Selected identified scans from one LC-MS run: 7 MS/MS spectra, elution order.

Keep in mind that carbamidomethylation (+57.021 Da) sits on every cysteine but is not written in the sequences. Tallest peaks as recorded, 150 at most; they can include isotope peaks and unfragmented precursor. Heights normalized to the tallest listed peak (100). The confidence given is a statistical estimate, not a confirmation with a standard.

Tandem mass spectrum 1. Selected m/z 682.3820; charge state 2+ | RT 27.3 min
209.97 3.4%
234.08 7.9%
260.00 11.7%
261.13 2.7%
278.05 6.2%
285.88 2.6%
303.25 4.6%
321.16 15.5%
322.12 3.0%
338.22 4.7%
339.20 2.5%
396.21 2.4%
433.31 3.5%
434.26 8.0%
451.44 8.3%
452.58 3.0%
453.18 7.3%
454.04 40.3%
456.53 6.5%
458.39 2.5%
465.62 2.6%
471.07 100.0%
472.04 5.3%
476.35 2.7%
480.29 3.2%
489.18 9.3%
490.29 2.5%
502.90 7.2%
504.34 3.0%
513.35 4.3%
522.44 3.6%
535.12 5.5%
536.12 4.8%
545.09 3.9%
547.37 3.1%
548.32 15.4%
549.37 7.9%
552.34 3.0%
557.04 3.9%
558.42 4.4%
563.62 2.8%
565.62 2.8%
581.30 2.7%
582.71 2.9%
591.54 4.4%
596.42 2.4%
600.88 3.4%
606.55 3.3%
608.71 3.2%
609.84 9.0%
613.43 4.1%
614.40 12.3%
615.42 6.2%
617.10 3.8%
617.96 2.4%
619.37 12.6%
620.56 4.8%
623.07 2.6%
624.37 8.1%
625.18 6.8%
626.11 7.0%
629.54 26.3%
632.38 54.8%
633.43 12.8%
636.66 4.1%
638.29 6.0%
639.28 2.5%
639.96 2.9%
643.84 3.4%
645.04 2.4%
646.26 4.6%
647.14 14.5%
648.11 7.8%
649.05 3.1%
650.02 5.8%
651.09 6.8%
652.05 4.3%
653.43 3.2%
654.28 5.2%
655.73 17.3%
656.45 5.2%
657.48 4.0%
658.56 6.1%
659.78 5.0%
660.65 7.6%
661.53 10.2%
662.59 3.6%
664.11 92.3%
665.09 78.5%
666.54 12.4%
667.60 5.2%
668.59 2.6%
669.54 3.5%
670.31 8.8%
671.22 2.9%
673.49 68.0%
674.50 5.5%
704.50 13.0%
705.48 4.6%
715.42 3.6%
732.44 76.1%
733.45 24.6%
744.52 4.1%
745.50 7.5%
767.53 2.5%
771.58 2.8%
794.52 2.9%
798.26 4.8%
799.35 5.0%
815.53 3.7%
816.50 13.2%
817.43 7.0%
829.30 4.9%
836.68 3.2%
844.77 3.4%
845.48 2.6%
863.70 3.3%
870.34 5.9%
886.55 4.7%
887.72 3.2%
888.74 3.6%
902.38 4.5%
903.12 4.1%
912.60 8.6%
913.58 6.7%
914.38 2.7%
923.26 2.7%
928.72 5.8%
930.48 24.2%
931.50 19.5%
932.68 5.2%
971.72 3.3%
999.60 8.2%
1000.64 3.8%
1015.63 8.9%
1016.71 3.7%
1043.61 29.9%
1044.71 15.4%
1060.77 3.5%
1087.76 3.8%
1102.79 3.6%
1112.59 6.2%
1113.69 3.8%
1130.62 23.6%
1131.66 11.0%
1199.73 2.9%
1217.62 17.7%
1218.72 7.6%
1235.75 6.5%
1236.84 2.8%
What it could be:
#1 IYRDALPTLSSK, 99%
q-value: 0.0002; Order not fixed by the main ion series: I1-R3, P7-T8
Fragment assignments: y2 at 234.08, y3 at 321.16, b3 at 433.31, y4 at 434.26, b4 at 548.32, y6-H2O at 614.40, b5 at 619.37, b5 M+1 at 620.56, y6 at 632.38, y6 M+1 at 633.43, precursor-H2O^2+ at 673.49, b6-NH3 at 715.42, b6 at 732.44, b6 M+1 at 733.45, y7 at 745.50, y8 at 816.50, y8 M+1 at 817.43, b8-H2O at 912.60, b8 at 930.48, y9 at 931.50, y9 M+1 at 932.68, a9 at 1015.63, b9 at 1043.61, b9 M+1 at 1044.71, b10-H2O at 1112.59, b10 at 1130.62, b10 M+1 at 1131.66, b11-H2O at 1199.73, b11 at 1217.62, b11 M+1 at 1218.72

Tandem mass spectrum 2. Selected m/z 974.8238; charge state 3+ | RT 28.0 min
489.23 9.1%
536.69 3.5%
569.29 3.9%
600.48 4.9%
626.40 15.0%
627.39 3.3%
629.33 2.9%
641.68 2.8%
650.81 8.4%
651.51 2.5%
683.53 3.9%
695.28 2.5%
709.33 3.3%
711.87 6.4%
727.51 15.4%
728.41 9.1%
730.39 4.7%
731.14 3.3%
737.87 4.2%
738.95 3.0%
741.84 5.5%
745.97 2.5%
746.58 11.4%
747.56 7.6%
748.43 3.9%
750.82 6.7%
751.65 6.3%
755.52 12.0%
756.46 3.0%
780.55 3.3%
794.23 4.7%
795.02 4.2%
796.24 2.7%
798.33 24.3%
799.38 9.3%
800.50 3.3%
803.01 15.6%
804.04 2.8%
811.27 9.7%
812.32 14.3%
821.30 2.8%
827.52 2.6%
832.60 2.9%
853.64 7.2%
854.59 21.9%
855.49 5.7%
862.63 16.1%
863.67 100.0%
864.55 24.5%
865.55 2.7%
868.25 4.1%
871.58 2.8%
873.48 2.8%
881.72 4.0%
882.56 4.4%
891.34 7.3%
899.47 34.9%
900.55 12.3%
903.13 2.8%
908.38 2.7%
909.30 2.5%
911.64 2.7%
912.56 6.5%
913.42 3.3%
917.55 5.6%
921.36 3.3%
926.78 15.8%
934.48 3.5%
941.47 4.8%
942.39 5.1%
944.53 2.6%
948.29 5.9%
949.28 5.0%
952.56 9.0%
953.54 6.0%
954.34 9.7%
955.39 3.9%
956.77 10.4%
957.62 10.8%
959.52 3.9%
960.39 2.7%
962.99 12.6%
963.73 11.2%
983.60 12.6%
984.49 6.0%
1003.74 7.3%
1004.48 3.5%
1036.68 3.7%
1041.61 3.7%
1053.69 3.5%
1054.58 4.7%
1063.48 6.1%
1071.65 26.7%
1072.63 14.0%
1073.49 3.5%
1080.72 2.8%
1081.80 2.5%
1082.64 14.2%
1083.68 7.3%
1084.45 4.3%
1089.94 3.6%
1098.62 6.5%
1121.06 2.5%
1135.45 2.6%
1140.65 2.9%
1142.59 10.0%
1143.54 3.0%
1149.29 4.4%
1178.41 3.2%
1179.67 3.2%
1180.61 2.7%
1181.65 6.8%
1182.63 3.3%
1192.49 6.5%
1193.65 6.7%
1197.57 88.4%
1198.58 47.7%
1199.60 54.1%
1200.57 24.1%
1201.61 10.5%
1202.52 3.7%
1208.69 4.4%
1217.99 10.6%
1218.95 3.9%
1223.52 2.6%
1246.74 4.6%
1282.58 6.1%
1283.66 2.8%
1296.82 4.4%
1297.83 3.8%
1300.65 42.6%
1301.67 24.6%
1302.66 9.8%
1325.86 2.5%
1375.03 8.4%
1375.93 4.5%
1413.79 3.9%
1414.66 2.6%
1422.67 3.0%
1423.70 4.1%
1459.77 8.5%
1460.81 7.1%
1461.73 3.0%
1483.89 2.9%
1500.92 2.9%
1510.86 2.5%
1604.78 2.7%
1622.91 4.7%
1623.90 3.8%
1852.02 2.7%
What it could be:
#1 RLGLENQGDVDPQSITGATATATHGTGVR, 99%
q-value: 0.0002; Order not fixed by the main ion series: R1-E5, N6-D9, P12-Q13, T19-A20, G25-R29
Fragment assignments: y5 at 489.23, b5 at 569.29, y6 at 626.40, y6 M+1 at 627.39, y14^2+ at 650.81, y7 at 727.51, y7 M+1 at 728.41, b14-H2O^2+ at 746.58, b14^2+ at 755.52, y8 at 798.33, y8 M+1 at 799.38, b15-H2O^2+ at 803.01, b24^3+ or b15^2+ at 812.32, y18-H2O^2+ at 854.59, b16^2+ at 862.63, y18^2+ at 863.67, y9 at 899.47, y9 M+1 at 900.55, b18^2+ at 926.78, y10-H2O at 952.56, b9 at 983.60, b9 M+1 at 984.49, y11 at 1071.65, y11 M+1 at 1072.63, b10 at 1082.64, b10 M+1 at 1083.68, b22^2+ at 1098.62, y12 at 1142.59, y12 M+1 at 1143.54, y13-H2O at 1181.65, b11 at 1197.57, b11 M+1 at 1198.58, y13 at 1199.60, y13 M+1 at 1200.57, b24^2+ at 1217.99, y14 at 1300.65, y14 M+1 at 1301.67, b28^2+ or y28-H2O^2+ at 1375.03, y15 at 1413.79, y15 M+1 at 1414.66, b13 at 1422.67, b15 at 1622.91, b15 M+1 at 1623.90, b18 at 1852.02

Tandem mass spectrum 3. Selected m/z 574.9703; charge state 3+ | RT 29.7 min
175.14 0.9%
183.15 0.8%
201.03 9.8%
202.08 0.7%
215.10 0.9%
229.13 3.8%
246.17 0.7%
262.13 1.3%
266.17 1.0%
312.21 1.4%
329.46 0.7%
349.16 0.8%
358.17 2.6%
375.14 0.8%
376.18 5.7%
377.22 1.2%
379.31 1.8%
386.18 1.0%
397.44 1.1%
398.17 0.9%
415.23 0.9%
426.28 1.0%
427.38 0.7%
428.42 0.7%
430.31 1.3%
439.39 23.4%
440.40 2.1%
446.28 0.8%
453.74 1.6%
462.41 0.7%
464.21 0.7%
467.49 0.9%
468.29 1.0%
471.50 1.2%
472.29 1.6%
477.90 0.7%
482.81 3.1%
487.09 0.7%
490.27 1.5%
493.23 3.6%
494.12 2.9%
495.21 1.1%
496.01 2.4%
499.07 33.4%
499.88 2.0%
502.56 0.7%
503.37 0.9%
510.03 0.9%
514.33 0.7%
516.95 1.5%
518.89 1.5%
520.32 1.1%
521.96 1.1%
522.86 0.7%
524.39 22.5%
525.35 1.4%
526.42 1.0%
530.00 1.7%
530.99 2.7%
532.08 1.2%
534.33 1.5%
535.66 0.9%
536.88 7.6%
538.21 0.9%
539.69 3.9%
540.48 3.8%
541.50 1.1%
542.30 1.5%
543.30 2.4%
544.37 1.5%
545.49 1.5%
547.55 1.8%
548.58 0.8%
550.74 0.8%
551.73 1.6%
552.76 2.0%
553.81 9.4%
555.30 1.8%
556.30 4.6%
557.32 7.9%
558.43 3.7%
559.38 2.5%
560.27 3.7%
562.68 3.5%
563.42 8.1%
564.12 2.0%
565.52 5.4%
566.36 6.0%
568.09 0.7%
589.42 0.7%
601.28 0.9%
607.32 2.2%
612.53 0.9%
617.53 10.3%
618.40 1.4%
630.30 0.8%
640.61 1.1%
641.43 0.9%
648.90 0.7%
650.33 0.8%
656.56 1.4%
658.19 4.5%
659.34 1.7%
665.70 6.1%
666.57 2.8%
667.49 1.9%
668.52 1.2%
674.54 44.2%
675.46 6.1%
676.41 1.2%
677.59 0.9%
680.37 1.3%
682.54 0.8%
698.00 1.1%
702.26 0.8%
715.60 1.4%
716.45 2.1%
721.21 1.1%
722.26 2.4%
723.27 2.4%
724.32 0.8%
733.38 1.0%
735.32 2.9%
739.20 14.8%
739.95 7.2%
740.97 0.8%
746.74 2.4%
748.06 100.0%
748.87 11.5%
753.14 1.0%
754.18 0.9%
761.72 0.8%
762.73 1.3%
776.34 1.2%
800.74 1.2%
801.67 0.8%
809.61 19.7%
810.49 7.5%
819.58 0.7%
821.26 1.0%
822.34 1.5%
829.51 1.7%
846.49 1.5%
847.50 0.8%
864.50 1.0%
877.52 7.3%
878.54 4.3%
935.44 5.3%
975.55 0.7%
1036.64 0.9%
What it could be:
#1 DIM(+15.99)NSVGIPINQLHR, 99%
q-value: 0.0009; Order not fixed by the main ion series: D1-I2, S5-V6, P9-R15
Fragment assignments: a2 at 201.03, b2 at 229.13, b3 at 376.18, b3 M+1 at 377.22, y7^2+ at 439.39, y8^2+ at 496.01, y13^3+ at 499.07, y9^2+ at 524.39, b5-NH3 at 560.27, y11^2+ at 617.53, y12^2+ at 674.54, y13-H2O^2+ at 739.20, y13^2+ at 748.06, y7 at 877.52, y7 M+1 at 878.54

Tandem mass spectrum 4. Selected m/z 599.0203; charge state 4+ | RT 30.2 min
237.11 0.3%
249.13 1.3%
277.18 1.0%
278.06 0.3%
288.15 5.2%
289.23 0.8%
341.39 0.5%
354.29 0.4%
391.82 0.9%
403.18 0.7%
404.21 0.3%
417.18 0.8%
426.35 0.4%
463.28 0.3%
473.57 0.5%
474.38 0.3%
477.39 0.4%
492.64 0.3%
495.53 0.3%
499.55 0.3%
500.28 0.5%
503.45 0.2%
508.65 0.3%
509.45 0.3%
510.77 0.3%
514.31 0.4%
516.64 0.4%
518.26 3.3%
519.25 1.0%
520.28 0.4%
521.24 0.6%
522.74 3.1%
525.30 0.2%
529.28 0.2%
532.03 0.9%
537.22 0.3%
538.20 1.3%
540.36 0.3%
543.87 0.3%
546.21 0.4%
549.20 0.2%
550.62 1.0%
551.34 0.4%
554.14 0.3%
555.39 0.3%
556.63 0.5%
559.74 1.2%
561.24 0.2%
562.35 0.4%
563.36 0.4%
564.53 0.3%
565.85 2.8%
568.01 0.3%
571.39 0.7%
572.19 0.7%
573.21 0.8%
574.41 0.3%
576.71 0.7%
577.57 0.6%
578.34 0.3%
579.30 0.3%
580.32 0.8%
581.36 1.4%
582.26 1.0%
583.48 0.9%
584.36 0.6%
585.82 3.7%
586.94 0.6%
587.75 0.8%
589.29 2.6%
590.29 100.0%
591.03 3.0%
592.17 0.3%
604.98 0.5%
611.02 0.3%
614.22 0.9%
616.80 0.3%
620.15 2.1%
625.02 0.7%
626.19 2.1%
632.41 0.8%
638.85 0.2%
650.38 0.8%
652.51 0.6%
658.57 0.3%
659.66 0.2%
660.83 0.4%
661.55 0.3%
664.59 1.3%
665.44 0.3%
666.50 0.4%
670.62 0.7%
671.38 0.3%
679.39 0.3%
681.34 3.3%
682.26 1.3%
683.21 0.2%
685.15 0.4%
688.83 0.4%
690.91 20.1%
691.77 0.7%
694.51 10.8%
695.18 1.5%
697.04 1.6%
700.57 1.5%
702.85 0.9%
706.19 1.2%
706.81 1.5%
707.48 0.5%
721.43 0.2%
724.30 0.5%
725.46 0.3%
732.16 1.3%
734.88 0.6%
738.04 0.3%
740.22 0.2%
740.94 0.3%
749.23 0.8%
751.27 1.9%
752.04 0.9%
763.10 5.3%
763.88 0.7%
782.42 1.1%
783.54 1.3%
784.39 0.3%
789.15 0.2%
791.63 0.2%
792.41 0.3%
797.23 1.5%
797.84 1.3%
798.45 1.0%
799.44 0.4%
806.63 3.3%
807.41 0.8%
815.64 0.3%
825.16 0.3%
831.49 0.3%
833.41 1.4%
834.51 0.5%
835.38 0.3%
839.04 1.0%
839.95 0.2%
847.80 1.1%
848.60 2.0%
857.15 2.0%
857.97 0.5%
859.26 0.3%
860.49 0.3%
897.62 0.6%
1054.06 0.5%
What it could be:
#1 YLADEHDHDLSDLSTYDDIR, 90%
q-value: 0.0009; Order not fixed by the main ion series: Y1-L13, I19-R20
Fragment assignments: y2 at 288.15, y4 at 518.26, y4 M+1 at 519.25, b16^3+ at 626.19, y5 at 681.34, y5 M+1 at 682.26, b13^2+ at 763.10, b14^2+ at 806.63

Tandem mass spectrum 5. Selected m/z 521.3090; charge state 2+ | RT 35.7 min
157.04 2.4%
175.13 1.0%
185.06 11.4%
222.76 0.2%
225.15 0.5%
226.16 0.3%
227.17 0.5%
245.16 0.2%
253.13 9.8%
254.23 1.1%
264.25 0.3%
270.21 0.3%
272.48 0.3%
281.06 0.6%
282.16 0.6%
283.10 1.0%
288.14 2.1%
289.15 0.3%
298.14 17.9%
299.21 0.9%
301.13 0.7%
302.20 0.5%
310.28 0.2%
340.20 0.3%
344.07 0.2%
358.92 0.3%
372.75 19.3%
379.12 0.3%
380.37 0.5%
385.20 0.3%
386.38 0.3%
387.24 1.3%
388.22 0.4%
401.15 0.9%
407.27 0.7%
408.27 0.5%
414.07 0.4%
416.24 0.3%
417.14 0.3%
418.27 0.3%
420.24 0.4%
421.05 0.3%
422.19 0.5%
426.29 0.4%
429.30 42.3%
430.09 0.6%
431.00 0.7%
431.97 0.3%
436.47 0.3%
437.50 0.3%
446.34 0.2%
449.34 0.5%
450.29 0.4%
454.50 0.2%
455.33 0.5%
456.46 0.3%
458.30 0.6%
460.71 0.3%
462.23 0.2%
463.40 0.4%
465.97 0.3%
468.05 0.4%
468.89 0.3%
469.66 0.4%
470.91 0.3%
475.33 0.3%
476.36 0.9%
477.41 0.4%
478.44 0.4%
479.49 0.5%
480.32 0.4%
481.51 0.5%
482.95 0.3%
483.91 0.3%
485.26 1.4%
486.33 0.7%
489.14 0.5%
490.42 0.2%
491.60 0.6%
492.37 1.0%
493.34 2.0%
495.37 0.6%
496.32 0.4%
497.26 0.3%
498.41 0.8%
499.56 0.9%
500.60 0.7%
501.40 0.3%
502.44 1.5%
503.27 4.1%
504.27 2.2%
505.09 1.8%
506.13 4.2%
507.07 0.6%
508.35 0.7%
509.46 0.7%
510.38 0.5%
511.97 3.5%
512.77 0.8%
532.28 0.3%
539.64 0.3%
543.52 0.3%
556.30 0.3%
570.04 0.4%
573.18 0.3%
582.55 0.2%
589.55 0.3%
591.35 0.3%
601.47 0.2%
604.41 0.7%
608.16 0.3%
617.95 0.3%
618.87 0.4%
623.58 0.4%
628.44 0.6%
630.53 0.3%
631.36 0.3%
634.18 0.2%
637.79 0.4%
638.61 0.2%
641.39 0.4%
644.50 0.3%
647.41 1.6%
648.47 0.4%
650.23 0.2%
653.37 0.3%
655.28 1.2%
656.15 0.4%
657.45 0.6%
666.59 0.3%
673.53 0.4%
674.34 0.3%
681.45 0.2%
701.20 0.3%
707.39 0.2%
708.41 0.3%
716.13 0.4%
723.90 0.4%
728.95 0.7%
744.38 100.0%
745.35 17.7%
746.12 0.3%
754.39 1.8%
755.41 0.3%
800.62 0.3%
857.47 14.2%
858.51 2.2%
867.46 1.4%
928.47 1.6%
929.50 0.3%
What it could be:
#1 LALPEMVLR, 99%
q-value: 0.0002; Order not fixed by the main ion series: L1-A2, P4-V7, L8-R9
Fragment assignments: b2 at 185.06, y2 at 288.14, b3 at 298.14, y6^2+ at 372.75, y7^2+ at 429.30, b5-H2O at 506.13, b5-H2O M+1 at 507.07, y6 at 744.38, y6 M+1 at 745.35, y7 at 857.47, y7 M+1 at 858.51

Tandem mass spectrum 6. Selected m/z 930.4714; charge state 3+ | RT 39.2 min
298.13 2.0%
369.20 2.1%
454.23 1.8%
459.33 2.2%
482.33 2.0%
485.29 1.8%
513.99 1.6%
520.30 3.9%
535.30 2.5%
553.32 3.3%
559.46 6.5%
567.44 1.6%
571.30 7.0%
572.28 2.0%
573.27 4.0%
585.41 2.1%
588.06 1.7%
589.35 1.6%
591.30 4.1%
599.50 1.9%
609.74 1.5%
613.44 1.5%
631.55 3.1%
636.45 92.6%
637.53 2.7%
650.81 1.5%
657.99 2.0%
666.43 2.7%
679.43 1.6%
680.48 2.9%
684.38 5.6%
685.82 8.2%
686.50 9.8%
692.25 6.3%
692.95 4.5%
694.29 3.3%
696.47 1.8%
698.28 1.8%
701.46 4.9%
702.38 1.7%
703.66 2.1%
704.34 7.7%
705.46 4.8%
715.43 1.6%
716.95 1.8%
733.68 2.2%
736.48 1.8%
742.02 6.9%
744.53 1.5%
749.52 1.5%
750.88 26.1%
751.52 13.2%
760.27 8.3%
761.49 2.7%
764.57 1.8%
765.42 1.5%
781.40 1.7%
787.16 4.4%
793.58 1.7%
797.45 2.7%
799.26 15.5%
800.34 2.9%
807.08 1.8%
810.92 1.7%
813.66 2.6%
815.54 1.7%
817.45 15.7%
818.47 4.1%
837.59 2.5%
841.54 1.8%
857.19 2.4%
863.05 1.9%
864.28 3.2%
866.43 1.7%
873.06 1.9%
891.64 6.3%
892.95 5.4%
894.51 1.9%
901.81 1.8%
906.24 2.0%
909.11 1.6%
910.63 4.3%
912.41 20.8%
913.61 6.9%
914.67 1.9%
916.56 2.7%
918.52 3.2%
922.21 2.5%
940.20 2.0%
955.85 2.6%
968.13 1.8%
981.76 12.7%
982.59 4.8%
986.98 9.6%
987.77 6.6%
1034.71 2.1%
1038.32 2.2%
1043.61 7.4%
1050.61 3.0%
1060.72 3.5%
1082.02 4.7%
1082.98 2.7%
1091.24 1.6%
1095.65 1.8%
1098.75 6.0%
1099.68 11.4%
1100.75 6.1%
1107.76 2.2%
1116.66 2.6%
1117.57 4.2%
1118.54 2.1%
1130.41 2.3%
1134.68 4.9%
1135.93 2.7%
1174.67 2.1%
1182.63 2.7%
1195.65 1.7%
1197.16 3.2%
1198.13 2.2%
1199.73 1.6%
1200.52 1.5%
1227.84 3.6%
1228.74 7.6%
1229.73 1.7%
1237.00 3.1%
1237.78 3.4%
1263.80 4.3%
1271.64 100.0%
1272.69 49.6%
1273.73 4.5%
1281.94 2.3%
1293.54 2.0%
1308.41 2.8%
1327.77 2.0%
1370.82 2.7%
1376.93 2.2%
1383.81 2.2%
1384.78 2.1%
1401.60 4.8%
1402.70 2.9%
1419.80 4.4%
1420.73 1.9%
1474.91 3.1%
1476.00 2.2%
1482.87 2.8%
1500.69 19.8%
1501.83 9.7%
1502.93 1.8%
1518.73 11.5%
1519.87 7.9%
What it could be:
#1 SVM(+15.99)DAALLLDATTTVPGPEGEFVAAAAR, 99%
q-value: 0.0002; Order not fixed by the main ion series: S1-A5, L9-T14, P18-V23, A24-R28
Fragment assignments: y5 at 459.33, b5 at 520.30, b6-H2O at 573.27, b6 at 591.30, y13^2+ at 636.45, y14^2+ at 685.82, b7 at 704.34, b15-H2O^2+ at 750.88, b15^2+ at 760.27, b8-H2O or b16-H2O^2+ at 799.26, b8 at 817.45, b8 M+1 at 818.47, b9-H2O at 912.41, b9-H2O M+1 at 913.61, y20^2+ at 986.98, y11 at 1117.57, y11 M+1 at 1118.54, y12 at 1174.67, y13 at 1271.64, y14 at 1370.82, b14 at 1419.80, b14 M+1 at 1420.73, b15-H2O at 1500.69, b15-H2O M+1 at 1501.83, b15 at 1518.73, b15 M+1 at 1519.87

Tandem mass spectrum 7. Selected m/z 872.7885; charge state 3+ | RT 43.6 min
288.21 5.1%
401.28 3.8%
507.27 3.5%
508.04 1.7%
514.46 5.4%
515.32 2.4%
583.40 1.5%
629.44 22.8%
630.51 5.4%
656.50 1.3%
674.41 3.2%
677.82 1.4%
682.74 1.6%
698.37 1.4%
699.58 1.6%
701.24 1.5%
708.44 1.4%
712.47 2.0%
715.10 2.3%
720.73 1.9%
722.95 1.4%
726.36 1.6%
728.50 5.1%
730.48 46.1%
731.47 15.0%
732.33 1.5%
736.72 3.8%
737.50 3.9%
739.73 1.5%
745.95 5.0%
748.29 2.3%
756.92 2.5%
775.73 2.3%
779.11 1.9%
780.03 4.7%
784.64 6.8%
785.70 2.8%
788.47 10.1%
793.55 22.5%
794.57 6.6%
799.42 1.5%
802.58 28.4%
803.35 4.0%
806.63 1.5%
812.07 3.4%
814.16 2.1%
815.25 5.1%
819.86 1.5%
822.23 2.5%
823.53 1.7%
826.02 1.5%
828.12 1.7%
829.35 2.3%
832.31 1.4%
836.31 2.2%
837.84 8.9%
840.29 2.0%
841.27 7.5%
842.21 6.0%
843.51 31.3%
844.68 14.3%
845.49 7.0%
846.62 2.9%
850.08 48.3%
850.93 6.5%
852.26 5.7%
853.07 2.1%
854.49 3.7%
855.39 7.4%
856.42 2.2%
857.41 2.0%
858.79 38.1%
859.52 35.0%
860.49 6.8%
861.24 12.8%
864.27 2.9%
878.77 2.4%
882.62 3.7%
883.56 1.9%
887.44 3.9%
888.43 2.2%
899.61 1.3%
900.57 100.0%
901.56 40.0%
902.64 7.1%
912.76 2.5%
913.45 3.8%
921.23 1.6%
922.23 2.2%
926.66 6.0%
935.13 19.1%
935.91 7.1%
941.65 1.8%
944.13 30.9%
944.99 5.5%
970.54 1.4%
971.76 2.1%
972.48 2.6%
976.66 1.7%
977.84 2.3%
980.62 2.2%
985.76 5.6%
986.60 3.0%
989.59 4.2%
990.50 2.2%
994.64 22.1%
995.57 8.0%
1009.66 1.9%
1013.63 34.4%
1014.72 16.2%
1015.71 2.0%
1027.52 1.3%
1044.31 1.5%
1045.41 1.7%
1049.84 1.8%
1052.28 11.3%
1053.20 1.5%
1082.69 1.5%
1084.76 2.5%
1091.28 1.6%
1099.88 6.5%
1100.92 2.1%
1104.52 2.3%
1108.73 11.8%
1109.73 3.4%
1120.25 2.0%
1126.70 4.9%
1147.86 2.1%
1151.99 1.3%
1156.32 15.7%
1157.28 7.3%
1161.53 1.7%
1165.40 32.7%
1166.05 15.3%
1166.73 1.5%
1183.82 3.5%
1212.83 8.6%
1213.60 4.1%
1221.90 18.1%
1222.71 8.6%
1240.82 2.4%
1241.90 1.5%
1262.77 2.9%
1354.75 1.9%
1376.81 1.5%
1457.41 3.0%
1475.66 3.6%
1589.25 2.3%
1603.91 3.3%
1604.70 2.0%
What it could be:
#1 KLDTDTWEDGTNGGLLGITDLLLR, 99%
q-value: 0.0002; Order not fixed by the main ion series: K1-T6, W7-E8, T11-N12
Fragment assignments: y2 at 288.21, y3 at 401.28, y4 at 514.46, y4 M+1 at 515.32, y5 at 629.44, y5 M+1 at 630.51, b6 at 674.41, y14^2+ at 728.50, y6 at 730.48, y6 M+1 at 731.47, b14^2+ at 745.95, y15^2+ at 756.92, b15-H2O^2+ at 793.55, b15^2+ at 802.58, y7 at 843.51, y7 M+1 at 844.68, b16-H2O^2+ at 850.08, b16^2+ at 858.79, b17^2+ at 887.44, y8 at 900.57, y8 M+1 at 901.56, b18-H2O^2+ at 935.13, b18^2+ at 944.13, b8 at 989.59, b8 M+1 at 990.50, b19^2+ at 994.64, y9 at 1013.63, y9 M+1 at 1014.72, b20^2+ at 1052.28, b9 at 1104.52, b21^2+ or y10-H2O at 1108.73, y10 at 1126.70, b22-H2O^2+ at 1156.32, b22^2+ at 1165.40, y11 at 1183.82, b23-H2O^2+ at 1212.83, b23^2+ at 1221.90, y12 at 1240.82, y12 M+1 at 1241.90

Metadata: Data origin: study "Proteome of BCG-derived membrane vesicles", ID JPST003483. The sample under study is from Mycobacterium tuberculosis variant bovis BCG. Vesicle proteins (10 µg) separated by 12% SDS-PAGE, Coomassie stained, 4 gel pieces per lane excised, reduced, alkylated, trypsin in-gel digested; nanoLC-MS/MS on Orbitrap Velos Pro with Advance UHPLC. Experimental condition: strain: BCG; material: membrane vesicles; extract: SDS-PAGE in-gel tryptic digest. Proteins were proteolysed with trypsin. Tandem mass spectra were obtained on LTQ Orbitrap Velos Pro. Fragments were measured at unit resolution, so match them within 0.5 m/z.